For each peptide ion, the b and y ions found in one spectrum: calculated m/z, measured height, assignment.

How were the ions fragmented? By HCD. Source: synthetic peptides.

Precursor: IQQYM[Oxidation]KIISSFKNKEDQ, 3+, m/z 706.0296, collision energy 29
m/z: 147.076 RelativeIntensity: 44 id: y1;
m/z: 242.150 RelativeIntensity: 100 id: b2;
m/z: 262.103 RelativeIntensity: 18 id: y2;
m/z: 370.208 RelativeIntensity: 28 id: b3;
m/z: 381.193 RelativeIntensity: 8 id: y6++;
m/z: 391.146 RelativeIntensity: 3 id: y3;
m/z: 404.705 RelativeIntensity: 9 id: b6++;
m/z: 454.727 RelativeIntensity: 8 id: y7++;
m/z: 461.247 RelativeIntensity: 11 id: b7++;
m/z: 498.243 RelativeIntensity: 10 id: y8++;
m/z: 519.241 RelativeIntensity: 12 id: y4;
m/z: 533.272 RelativeIntensity: 8 id: b4;
m/z: 541.759 RelativeIntensity: 16 id: y9++;
m/z: 598.301 RelativeIntensity: 18 id: y10++;
m/z: 633.284 RelativeIntensity: 29 id: y5;
m/z: 654.843 RelativeIntensity: 6 id: y11++;
m/z: 718.891 RelativeIntensity: 10 id: y12++;
m/z: 761.379 RelativeIntensity: 22 id: y6;
m/z: 792.409 RelativeIntensity: 10 id: y13++;
m/z: 799.424 RelativeIntensity: 4 id: b13++;
m/z: 808.402 RelativeIntensity: 14 id: b6;
m/z: 863.471 RelativeIntensity: 4 id: b14++;
m/z: 873.940 RelativeIntensity: 31 id: y14++;
m/z: 908.447 RelativeIntensity: 13 id: y7;
m/z: 921.486 RelativeIntensity: 20 id: b7;
m/z: 927.993 RelativeIntensity: 6 id: b15++;
m/z: 937.969 RelativeIntensity: 42 id: y15++;
m/z: 985.506 RelativeIntensity: 18 id: b16++;
m/z: 995.479 RelativeIntensity: 13 id: y8;
m/z: 1001.999 RelativeIntensity: 8 id: y16++;
m/z: 1034.570 RelativeIntensity: 3 id: b8;
m/z: 1082.511 RelativeIntensity: 39 id: y9;
m/z: 1195.595 RelativeIntensity: 18 id: y10;
m/z: 1308.679 RelativeIntensity: 8 id: y11;
m/z: 1436.774 RelativeIntensity: 3 id: y12

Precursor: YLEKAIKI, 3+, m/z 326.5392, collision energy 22
m/z: 132.102 RelativeIntensity: 12 id: y1;
m/z: 222.663 RelativeIntensity: 2 id: y4++;
m/z: 260.197 RelativeIntensity: 17 id: y2;
m/z: 277.155 RelativeIntensity: 5 id: b2;
m/z: 286.710 RelativeIntensity: 7 id: y5++;
m/z: 351.231 RelativeIntensity: 28 id: y6++;
m/z: 373.281 RelativeIntensity: 7 id: y3;
m/z: 406.197 RelativeIntensity: 1 id: b3;
m/z: 407.773 RelativeIntensity: 100 id: y7++;
m/z: 444.318 RelativeIntensity: 13 id: y4;
m/z: 572.413 RelativeIntensity: 23 id: y5;
m/z: 701.456 RelativeIntensity: 22 id: y6;
m/z: 718.413 RelativeIntensity: 1 id: b6

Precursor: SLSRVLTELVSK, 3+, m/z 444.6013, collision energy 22
m/z: 201.123 RelativeIntensity: 10 id: b2;
m/z: 234.145 RelativeIntensity: 3 id: y2;
m/z: 272.166 RelativeIntensity: 1 id: b5++;
m/z: 328.708 RelativeIntensity: 2 id: b6++;
m/z: 333.213 RelativeIntensity: 3 id: y3;
m/z: 338.697 RelativeIntensity: 2 id: y6++;
m/z: 379.232 RelativeIntensity: 1 id: b7++;
m/z: 444.257 RelativeIntensity: 3 id: b4;
m/z: 446.297 RelativeIntensity: 5 id: y4;
m/z: 543.325 RelativeIntensity: 5 id: b5;
m/z: 566.340 RelativeIntensity: 100 id: y10++;
m/z: 575.340 RelativeIntensity: 5 id: y5;
m/z: 622.882 RelativeIntensity: 6 id: y11++;
m/z: 656.409 RelativeIntensity: 3 id: b6;
m/z: 676.388 RelativeIntensity: 11 id: y6;
m/z: 789.472 RelativeIntensity: 1 id: y7;
m/z: 886.499 RelativeIntensity: 2 id: b8

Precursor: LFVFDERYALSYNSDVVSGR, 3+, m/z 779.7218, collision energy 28
m/z: 175.119 RelativeIntensity: 9 id: y1;
m/z: 261.160 RelativeIntensity: 80 id: b2;
m/z: 319.172 RelativeIntensity: 18 id: y3;
m/z: 360.228 RelativeIntensity: 12 id: b3;
m/z: 418.241 RelativeIntensity: 25 id: y4;
m/z: 517.309 RelativeIntensity: 17 id: y5;
m/z: 542.257 RelativeIntensity: 5 id: y10++;
m/z: 571.287 RelativeIntensity: 7 id: b9++;
m/z: 622.324 RelativeIntensity: 6 id: b5;
m/z: 632.336 RelativeIntensity: 24 id: y6;
m/z: 719.368 RelativeIntensity: 41 id: y7;
m/z: 833.411 RelativeIntensity: 56 id: y8;
m/z: 858.421 RelativeIntensity: 44 id: y15++;
m/z: 915.935 RelativeIntensity: 25 id: y16++;
m/z: 989.469 RelativeIntensity: 76 id: y17++;
m/z: 996.474 RelativeIntensity: 22 id: y9;
m/z: 1039.003 RelativeIntensity: 100 id: y18++;
m/z: 1083.506 RelativeIntensity: 28 id: y10;
m/z: 1112.537 RelativeIntensity: 19 id: y19++;
m/z: 1141.568 RelativeIntensity: 17 id: b9;
m/z: 1254.652 RelativeIntensity: 17 id: b10;
m/z: 1341.684 RelativeIntensity: 6 id: b11

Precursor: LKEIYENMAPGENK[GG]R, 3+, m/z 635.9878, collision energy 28
m/z: 175.119 RelativeIntensity: 2 id: y1;
m/z: 242.186 RelativeIntensity: 3 id: b2;
m/z: 371.229 RelativeIntensity: 3 id: b3;
m/z: 407.712 RelativeIntensity: 55 id: y6++;
m/z: 443.230 RelativeIntensity: 5 id: y7++;
m/z: 445.735 RelativeIntensity: 5 id: b7++;
m/z: 484.313 RelativeIntensity: 2 id: b4;
m/z: 511.255 RelativeIntensity: 3 id: b8++;
m/z: 531.300 RelativeIntensity: 3 id: y3;
m/z: 647.376 RelativeIntensity: 2 id: b5;
m/z: 660.342 RelativeIntensity: 3 id: y4;
m/z: 717.364 RelativeIntensity: 11 id: y5;
m/z: 776.419 RelativeIntensity: 2 id: b6;
m/z: 814.417 RelativeIntensity: 100 id: y6;
m/z: 832.888 RelativeIntensity: 2 id: y13++;
m/z: 885.454 RelativeIntensity: 9 id: y7;
m/z: 890.462 RelativeIntensity: 18 id: b7;
m/z: 1016.494 RelativeIntensity: 2 id: y8;
m/z: 1021.502 RelativeIntensity: 12 id: b8;
m/z: 1092.539 RelativeIntensity: 8 id: b9